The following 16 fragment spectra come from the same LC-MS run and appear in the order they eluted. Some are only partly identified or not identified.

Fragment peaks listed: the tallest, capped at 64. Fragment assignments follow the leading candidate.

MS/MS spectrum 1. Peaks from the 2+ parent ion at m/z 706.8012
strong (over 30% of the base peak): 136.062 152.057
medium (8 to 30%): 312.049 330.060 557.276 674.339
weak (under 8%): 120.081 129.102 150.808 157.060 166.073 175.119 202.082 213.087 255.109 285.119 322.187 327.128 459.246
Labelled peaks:
| m/z | ion |
|---|---|
| 175.119 | y1 |
| 322.187 | y2 |
| 459.246 | y3 |
| 674.339 | y5 |
| 202.082 | b2 |
| 557.276 | y9-H3PO4^2+ |
| 285.119 | b3-H3PO4 |
| 120.081 | immonium F |
Top hit: SNT[Phospho]ENLSQHFR
Confidence in the match: 95%
Monoisotopic mass: 1411.5882 Da | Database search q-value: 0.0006 | Precursor neutral mass: 1411.588 Da

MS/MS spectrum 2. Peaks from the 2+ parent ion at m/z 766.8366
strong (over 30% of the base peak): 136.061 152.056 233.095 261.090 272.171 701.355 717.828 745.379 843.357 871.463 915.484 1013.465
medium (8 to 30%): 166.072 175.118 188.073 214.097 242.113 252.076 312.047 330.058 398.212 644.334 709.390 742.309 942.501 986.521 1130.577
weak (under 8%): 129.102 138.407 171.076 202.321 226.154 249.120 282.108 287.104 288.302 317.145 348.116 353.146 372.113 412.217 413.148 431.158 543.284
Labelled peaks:
| m/z | ion |
|---|---|
| 175.118 | y1 |
| 272.171 | y2 |
| 742.309 | y6 |
| 843.357 | y7 |
| 1013.465 | y9 |
| 261.090 | b2 |
| 543.284 | y5-H3PO4 |
| 644.334 | y6-H3PO4 |
| 745.379 | y7-H3PO4 |
| 915.484 | y9-H3PO4 |
| 986.521 | y10-H3PO4 |
| 431.158 | b4-H2O |
| 233.095 | a2 |
| 317.145 | internal STAG |
Top hit: MESTAGITTTTS[Phospho]PR
Confidence in the match: 85%
Other candidates: MESTAGITTT[Phospho]TSPR, 5%; MESTAGITTTT[Phospho]SPR, 5%
Monoisotopic mass: 1531.6589 Da | Precursor neutral mass: 1531.659 Da

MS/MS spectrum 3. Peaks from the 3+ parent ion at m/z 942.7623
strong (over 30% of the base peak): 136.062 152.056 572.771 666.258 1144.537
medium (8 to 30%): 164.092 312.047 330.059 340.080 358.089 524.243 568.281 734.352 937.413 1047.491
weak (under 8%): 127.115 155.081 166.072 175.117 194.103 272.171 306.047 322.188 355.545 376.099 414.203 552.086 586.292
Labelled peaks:
| m/z | ion |
|---|---|
| 175.117 | y1 |
| 272.171 | y2 |
| 734.352 | y8 |
| 1047.491 | y11 |
| 524.243 | y11^2+ |
| 1144.537 | y12 |
| 572.771 | y12^2+ |
| 937.413 | b9 |
| 414.203 | b4-H3PO4 |
| 586.292 | b6-H3PO4 |
| 666.258 | b6-H2O |
| 155.081 | internal PG |
Top hit: RS[Phospho]STATPGVTSGPSASGTPPSEGGGGSFPR
Confidence in the match: 25%
Other candidates: RSS[Phospho]TATPGVTSGPSASGTPPSEGGGGSFPR, 25%; RSSTAT[Phospho]PGVTSGPSASGTPPSEGGGGSFPR, 15%; RSST[Phospho]ATPGVTSGPSASGTPPSEGGGGSFPR, 15%; something else, 20%
Precursor neutral mass: 2825.265 Da

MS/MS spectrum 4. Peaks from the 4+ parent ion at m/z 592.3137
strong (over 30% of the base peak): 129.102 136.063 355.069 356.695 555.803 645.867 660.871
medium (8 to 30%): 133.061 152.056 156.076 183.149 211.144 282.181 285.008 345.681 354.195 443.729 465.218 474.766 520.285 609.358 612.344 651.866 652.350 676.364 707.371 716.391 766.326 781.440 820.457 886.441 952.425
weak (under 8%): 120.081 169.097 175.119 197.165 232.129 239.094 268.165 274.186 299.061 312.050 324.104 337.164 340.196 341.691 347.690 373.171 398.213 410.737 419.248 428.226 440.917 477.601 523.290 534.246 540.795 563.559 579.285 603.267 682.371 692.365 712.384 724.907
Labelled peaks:
| m/z | ion |
|---|---|
| 175.119 | y1 |
| 354.195 | b7^2+ |
| 820.457 | b8 |
| 410.737 | b8^2+ |
| 474.766 | b9^2+ |
| 523.290 | b10^2+ |
| 324.104 | y2-H2O |
| 428.226 | y4-H3PO4 |
| 712.384 | y6-H3PO4 |
| 356.695 | y6-H3PO4^2+ |
| 520.285 | y9-H3PO4^2+ |
| 555.803 | y10-H3PO4^2+ |
| 612.344 | y11-H3PO4^2+ |
| 660.871 | y12-H3PO4^2+ |
| 724.907 | y13-H3PO4^2+ |
| 781.440 | y14-H3PO4^2+ |
| 886.441 | y15-NH3^2+ |
| 345.681 | b7-NH3^2+ |
| 183.149 | internal PL-CO |
| 211.144 | internal PL |
| 282.181 | internal PLA |
| 337.164 | internal AAGH |
| 609.358 | internal PLAIVD |
Top hit: KLAAGHELQPLAIVDQRPSS[Phospho]R
Confidence in the match: 55%
Other candidates: KLAAGHELQPLAIVDQRPS[Phospho]SR, 35%
Precursor neutral mass: 2365.226 Da

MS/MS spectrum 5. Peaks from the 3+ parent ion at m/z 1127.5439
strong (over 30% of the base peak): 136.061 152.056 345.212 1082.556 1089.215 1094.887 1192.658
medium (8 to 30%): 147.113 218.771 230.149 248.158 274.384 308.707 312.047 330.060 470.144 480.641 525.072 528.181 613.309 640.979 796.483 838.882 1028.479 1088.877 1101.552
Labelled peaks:
| m/z | ion |
|---|---|
| 147.113 | y1 |
| 248.158 | y2 |
| 345.212 | y3 |
| 796.483 | y7 |
| 1192.658 | y12 |
| 613.309 | b7 |
| 230.149 | y2-H2O |
| 1082.556 | b12-H3PO4 |
| 1094.887 | precursor-H3PO4^3+ |
Top hit: RGAAAADLLSSS[Phospho]PESQHGGTQSPGGGQPLLQPTK
Confidence in the match: 30%
Other candidates: RGAAAADLLSSSPESQHGGTQS[Phospho]PGGGQPLLQPTK, 15%; RGAAAADLLS[Phospho]SSPESQHGGTQSPGGGQPLLQPTK, 5%; RGAAAADLLSS[Phospho]SPESQHGGTQSPGGGQPLLQPTK, 5%; something else, 45%
Precursor neutral mass: 3379.610 Da

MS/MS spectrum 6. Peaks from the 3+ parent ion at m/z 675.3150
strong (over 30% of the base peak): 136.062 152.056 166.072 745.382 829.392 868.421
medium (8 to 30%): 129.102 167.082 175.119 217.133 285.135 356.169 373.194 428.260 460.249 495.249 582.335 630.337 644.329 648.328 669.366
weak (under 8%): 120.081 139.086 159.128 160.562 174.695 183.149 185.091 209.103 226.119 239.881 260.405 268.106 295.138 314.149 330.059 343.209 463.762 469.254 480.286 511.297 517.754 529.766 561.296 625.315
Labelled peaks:
| m/z | ion |
|---|---|
| 175.119 | y1 |
| 460.249 | y4 |
| 561.296 | y5 |
| 648.328 | y6 |
| 745.382 | y7 |
| 373.194 | y7^2+ |
| 495.249 | y9^2+ |
| 285.135 | b2 |
| 356.169 | b3 |
| 469.254 | b4 |
| 868.421 | b8 |
| 529.766 | y10-H3PO4^2+ |
| 517.754 | b10-H3PO4^2+ |
| 167.082 | internal SP-H2O |
| 185.091 | internal SP |
| 209.103 | internal HA |
| 226.119 | internal PQ |
| 120.081 | immonium F |
Top hit: FHALSSPQS[Phospho]PFPSTPTSR
Confidence in the match: 95%
Monoisotopic mass: 2022.9201 Da | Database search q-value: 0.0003 | Precursor neutral mass: 2022.923 Da

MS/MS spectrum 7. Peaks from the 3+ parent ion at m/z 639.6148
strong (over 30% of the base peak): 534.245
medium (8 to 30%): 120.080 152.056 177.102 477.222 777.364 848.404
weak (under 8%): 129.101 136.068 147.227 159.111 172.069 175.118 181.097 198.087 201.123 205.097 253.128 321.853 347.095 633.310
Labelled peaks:
| m/z | ion |
|---|---|
| 175.118 | y1 |
| 477.222 | y5 |
| 534.245 | y6 |
| 633.310 | y7 |
| 777.364 | y9 |
| 848.404 | y10 |
| 205.097 | b2 |
| 177.102 | a2 |
| 172.069 | internal GGG |
| 120.080 | immonium F |
Top hit: GFGQSNS[Phospho]LPTAGSVGGGMGR
Confidence in the match: 65%
Other candidates: GFGQS[Phospho]NSLPTAGSVGGGMGR, 20%; something else, 15%
Precursor neutral mass: 1915.823 Da

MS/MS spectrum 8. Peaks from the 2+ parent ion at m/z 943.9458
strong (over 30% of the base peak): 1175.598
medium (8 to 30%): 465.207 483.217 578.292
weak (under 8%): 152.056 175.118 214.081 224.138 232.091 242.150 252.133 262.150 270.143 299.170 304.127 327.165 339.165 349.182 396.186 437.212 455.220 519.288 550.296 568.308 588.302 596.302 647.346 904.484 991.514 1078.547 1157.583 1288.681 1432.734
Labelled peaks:
| m/z | ion |
|---|---|
| 175.118 | y1 |
| 262.150 | y2 |
| 349.182 | y3 |
| 519.288 | y5 |
| 647.346 | y6 |
| 904.484 | y9 |
| 991.514 | y10 |
| 1078.547 | y11 |
| 1175.598 | y12 |
| 588.302 | y12^2+ |
| 1288.681 | y13 |
| 1432.734 | y15 |
| 1157.583 | y12-H2O |
| 270.143 | b3-H3PO4 |
| 214.081 | internal SGS-H2O |
| 232.091 | internal SGS |
| 242.150 | internal LQ |
| 299.170 | internal QAV |
Top hit: SS[Phospho]ISGSLPSSGSLQAVSSR
Confidence in the match: 35%
Other candidates: S[Phospho]SISGSLPSSGSLQAVSSR, 35%; SSIS[Phospho]GSLPSSGSLQAVSSR, 25%
Precursor neutral mass: 1885.877 Da

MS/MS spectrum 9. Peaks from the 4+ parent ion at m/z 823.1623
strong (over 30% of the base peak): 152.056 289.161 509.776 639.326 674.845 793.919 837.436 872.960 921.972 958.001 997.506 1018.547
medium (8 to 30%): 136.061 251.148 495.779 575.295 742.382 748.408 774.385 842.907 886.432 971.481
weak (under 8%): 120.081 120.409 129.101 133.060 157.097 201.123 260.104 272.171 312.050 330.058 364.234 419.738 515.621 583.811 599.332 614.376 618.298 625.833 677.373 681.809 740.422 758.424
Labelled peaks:
| m/z | ion |
|---|---|
| 289.161 | y2 |
| 742.382 | y6 |
| 997.506 | y9 |
| 842.907 | y15^2+ |
| 886.432 | y16^2+ |
| 971.481 | y18^2+ |
| 251.148 | b2 |
| 364.234 | b3 |
| 614.376 | b5 |
| 758.424 | b7 |
| 1018.547 | b9 |
| 509.776 | b9^2+ |
| 575.295 | b10^2+ |
| 639.326 | b11^2+ |
| 674.845 | b12^2+ |
| 793.919 | y15-H3PO4^2+ |
| 837.436 | y16-H3PO4^2+ |
| 872.960 | y17-H3PO4^2+ |
| 958.001 | y19-H3PO4^2+ |
| 740.422 | b7-H2O |
| 260.104 | internal MQ |
Top hit: IHIHLGSPYMQAVASPVRPAS[Phospho]PSAPLQDNR
Confidence in the match: 90%
Monoisotopic mass: 3288.6227 Da | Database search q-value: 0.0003 | Precursor neutral mass: 3288.620 Da

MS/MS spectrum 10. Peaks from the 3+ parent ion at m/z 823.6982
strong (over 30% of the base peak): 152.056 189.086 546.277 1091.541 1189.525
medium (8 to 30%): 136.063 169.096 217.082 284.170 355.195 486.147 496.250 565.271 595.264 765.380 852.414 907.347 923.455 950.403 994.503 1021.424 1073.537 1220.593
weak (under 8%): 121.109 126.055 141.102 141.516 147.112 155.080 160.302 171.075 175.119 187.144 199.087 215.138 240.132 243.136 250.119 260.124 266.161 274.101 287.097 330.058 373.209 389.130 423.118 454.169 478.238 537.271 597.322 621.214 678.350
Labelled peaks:
| m/z | ion |
|---|---|
| 147.112 | y1 |
| 284.170 | y2 |
| 496.250 | y4 |
| 950.403 | y8 |
| 1021.424 | y9 |
| 1189.525 | y11 |
| 595.264 | y11^2+ |
| 217.082 | b2 |
| 274.101 | b3 |
| 389.130 | b4 |
| 266.161 | y2-H2O |
| 478.238 | y4-H2O |
| 565.271 | y5-H3PO4 |
| 678.350 | y6-H3PO4 |
| 765.380 | y7-H3PO4 |
| 852.414 | y8-H3PO4 |
| 923.455 | y9-H3PO4 |
| 994.503 | y10-H3PO4 |
| 1091.541 | y11-H3PO4 |
| 546.277 | y11-H3PO4^2+ |
| 1220.593 | y12-H3PO4 |
| 486.147 | b5-NH3 |
| 907.347 | b9-H2O |
| 189.086 | a2 |
| 141.102 | internal PA-CO |
| 169.096 | internal PA |
| 187.144 | internal TL-CO |
| 215.138 | internal TL |
| 240.132 | internal PAA |
| 260.124 | internal SAT |
| 287.097 | internal GDN |
| 373.209 | internal SATL |
Top hit: SEGDNYSATLLEPAASSLS[Phospho]PDHK
Confidence in the match: 99%
Monoisotopic mass: 2468.0744 Da | Precursor neutral mass: 2468.073 Da

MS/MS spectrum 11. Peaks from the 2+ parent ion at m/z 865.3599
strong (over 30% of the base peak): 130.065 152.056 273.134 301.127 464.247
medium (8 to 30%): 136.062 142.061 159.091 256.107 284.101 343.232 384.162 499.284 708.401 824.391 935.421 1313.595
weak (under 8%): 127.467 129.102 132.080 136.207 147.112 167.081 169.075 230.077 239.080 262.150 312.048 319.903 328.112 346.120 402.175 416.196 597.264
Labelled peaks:
| m/z | ion |
|---|---|
| 147.112 | y1 |
| 343.232 | y3 |
| 597.264 | y5 |
| 824.391 | y8 |
| 301.127 | b2 |
| 402.175 | b3 |
| 129.102 | y1-H2O |
| 499.284 | y5-H3PO4 |
| 935.421 | y9-H2O |
| 284.101 | b2-NH3 |
| 384.162 | b3-H2O |
| 273.134 | a2 |
| 328.112 | internal TED-H2O |
| 346.120 | internal TED |
| 159.091 | immonium W |
Top hit: NWTEDMEGGISS[Phospho]PVK
Confidence in the match: 75%
Other candidates: NWTEDMEGGIS[Phospho]SPVK, 15%
Precursor neutral mass: 1728.705 Da

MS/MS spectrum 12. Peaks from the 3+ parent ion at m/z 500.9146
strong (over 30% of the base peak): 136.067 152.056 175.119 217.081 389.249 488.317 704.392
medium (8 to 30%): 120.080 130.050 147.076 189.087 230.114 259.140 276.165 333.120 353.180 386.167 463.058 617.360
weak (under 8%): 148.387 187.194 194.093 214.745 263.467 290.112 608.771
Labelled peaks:
| m/z | ion |
|---|---|
| 175.119 | y1 |
| 276.165 | y2 |
| 389.249 | y3 |
| 488.317 | y4 |
| 617.360 | y5 |
| 704.392 | y6 |
| 230.114 | b2 |
| 259.140 | y2-NH3 |
| 386.167 | b4-H3PO4 |
| 189.087 | internal SE-CO |
| 217.081 | internal SE |
Top hit: TQS[Phospho]SLTVSEVLTR
Confidence in the match: 60%
Other candidates: TQSS[Phospho]LTVSEVLTR, 35%
Precursor neutral mass: 1499.722 Da

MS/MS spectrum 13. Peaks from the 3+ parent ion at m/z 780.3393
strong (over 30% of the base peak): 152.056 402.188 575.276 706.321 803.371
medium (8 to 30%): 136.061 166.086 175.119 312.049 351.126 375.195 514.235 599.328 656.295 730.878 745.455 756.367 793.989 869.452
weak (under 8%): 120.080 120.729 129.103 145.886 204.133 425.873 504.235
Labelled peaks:
| m/z | ion |
|---|---|
| 175.119 | y1 |
| 375.195 | y3 |
| 504.235 | y4 |
| 575.276 | y5 |
| 706.321 | y6 |
| 803.371 | y7 |
| 402.188 | y7^2+ |
| 514.235 | b5 |
| 756.367 | b7 |
| 869.452 | b8 |
Top hit: [Gln->pyro-Glu]-QAPPHIELSNSS[Phospho]PDPMAEAER
Confidence in the match: 65%
Other candidates: [Gln->pyro-Glu]-QAPPHIELSNS[Phospho]SPDPMAEAER, 15%; [Gln->pyro-Glu]-QAPPHIELS[Phospho]NSSPDPMAEAER, 10%
Precursor neutral mass: 2337.996 Da

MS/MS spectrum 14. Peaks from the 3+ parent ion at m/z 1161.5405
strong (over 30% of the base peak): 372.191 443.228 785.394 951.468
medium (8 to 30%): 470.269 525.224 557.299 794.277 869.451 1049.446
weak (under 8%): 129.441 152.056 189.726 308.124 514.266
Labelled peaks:
| m/z | ion |
|---|---|
| 470.269 | y4 |
| 557.299 | y5 |
| 785.394 | y7 |
| 1049.446 | y9 |
| 525.224 | y9^2+ |
| 372.191 | b3 |
| 443.228 | b4 |
| 514.266 | b5 |
| 869.451 | b8 |
| 951.468 | y9-H3PO4 |
Top hit: [Gln->pyro-Glu]-QFIAAQNLGPASGHGTPASSPSSSSLPS[Phospho]PMSPTPR
Confidence in the match: 60%
Other candidates: something else, 40%
Precursor neutral mass: 3481.600 Da

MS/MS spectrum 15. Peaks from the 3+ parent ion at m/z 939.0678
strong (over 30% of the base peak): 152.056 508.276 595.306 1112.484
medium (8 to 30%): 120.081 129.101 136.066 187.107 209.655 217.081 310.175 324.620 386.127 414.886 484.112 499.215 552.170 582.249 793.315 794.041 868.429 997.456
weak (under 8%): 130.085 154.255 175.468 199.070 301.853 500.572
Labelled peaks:
| m/z | ion |
|---|---|
| 310.175 | y2 |
| 508.276 | y4 |
| 595.306 | y5 |
| 868.429 | y7 |
| 997.456 | y8 |
| 1112.484 | y9 |
| 484.112 | b4 |
| 129.101 | y1-H2O |
| 130.085 | y1-NH3 |
| 386.127 | b4-H3PO4 |
| 499.215 | b5-H3PO4 |
| 793.315 | b7-H2O |
| 199.070 | internal SE-H2O |
| 217.081 | internal SE |
| 552.170 | internal FDEC[Carbamidomethyl] |
| 120.081 | immonium F |
Top hit: SNS[Phospho]DITISELDVDSFDEC[Carbamidomethyl]ISPTYK
Confidence in the match: 45%
Other candidates: S[Phospho]NSDITISELDVDSFDEC[Carbamidomethyl]ISPTYK, 35%; something else, 20%
Precursor neutral mass: 2814.182 Da

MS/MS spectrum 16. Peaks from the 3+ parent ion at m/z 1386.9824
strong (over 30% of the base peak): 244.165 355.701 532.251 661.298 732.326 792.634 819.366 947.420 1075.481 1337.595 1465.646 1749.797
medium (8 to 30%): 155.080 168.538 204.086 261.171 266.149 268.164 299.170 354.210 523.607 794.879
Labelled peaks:
| m/z | ion |
|---|---|
| 244.165 | y2 |
| 532.251 | y4 |
| 661.298 | y5 |
| 732.326 | y6 |
| 819.366 | y7 |
| 947.420 | y8 |
| 1075.481 | y9 |
| 1337.595 | y11 |
| 1465.646 | y12 |
| 155.080 | b2 |
| 268.164 | b3 |
| 1749.797 | b19 |
| 354.210 | y3-H2O |
| 299.170 | internal LGQ |
Top hit: GPLPSPTAGLEESSGQGPSS[Phospho]PVALLGQVQDFQQSAEC[Carbamidomethyl]QPK
Confidence in the match: 40%
Other candidates: GPLPS[Phospho]PTAGLEESSGQGPSSPVALLGQVQDFQQSAEC[Carbamidomethyl]QPK, 20%; GPLPSPTAGLEESSGQGPS[Phospho]SPVALLGQVQDFQQSAEC[Carbamidomethyl]QPK, 10%; GPLPSPTAGLEES[Phospho]SGQGPSSPVALLGQVQDFQQSAEC[Carbamidomethyl]QPK, 5%; something else, 25%
Precursor neutral mass: 4157.925 Da

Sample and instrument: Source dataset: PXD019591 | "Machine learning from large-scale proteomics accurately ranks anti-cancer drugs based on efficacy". Organism of origin: Homo sapiens. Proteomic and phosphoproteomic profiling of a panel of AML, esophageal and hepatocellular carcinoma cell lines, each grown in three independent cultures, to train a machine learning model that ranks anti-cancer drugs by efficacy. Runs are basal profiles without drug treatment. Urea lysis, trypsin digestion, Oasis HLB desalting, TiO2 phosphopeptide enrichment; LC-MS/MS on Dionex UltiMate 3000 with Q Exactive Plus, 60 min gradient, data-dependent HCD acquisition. Sample details: material: cancer cell line. Digestion of the proteins employed trypsin. Recorded on Q Exactive Plus.